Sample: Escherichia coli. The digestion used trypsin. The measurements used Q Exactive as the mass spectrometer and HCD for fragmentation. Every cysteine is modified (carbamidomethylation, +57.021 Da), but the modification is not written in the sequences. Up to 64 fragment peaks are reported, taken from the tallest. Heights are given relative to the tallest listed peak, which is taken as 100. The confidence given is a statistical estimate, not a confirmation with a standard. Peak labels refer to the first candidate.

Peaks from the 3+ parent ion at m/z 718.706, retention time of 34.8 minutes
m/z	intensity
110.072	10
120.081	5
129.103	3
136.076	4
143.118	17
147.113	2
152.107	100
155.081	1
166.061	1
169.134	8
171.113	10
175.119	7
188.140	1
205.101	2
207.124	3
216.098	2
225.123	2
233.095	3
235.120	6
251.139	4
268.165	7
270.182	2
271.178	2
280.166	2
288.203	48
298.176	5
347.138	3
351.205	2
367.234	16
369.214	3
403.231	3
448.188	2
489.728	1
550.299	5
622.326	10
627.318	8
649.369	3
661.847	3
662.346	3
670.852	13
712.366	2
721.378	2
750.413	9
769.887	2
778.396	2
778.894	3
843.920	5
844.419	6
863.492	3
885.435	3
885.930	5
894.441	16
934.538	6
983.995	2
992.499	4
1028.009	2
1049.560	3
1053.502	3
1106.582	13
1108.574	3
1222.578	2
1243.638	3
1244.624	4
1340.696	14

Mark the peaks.
- Imm-H, 110.072
- Imm-F, 120.081
- a2, 143.118
- b2, 171.113
- y1, 175.119
- int(TM-CO), 205.101
- int(PH-CO), 207.124
- int(NT), 216.098
- int(TM), 233.095
- int(PH), 235.120
- int(AK[+68.0262]), 268.165
- int(K[+68.0262]T-CO), 270.182
- y2-NH3, 271.178
- int(K[+68.0262]T-H2O), 280.166
- y2, 288.203
- int(K[+68.0262]T), 298.176
- int(TMN), 347.138
- int(AK[+68.0262]T-H2O), 351.205
- b3, 367.234
- int(AK[+68.0262]T), 369.214
- y3, 403.231
- int(TMNT), 448.188
- y4, 550.299
- y11++, 622.326
- y5, 649.369
- y12-H2O++, 661.847
- y12-NH3++, 662.346
- y12++, 670.852
- y13-H2O++, 712.366
- y13++, 721.378
- y6, 750.413
- y14-NH3++, 769.887
- y14++, 778.396
- y14++ M+1, 778.894
- y15++, 843.920
- y15++ M+1, 844.419
- y7, 863.492
- y16-H2O++, 885.435
- y16-NH3++, 885.930
- y16++, 894.441
- y8, 934.538
- y17-NH3++, 983.995
- y17++, 992.499
- y18++, 1028.009
- y9, 1049.560
- y10, 1106.582
- y11, 1243.638
- y12, 1340.696

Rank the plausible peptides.
1. VAK[+68.0262]TMNTPHGDAITVFDLR - very high

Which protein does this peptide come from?
S-ribosylhomocysteine lyase (luxS, Q8X902), residues 21 to 39.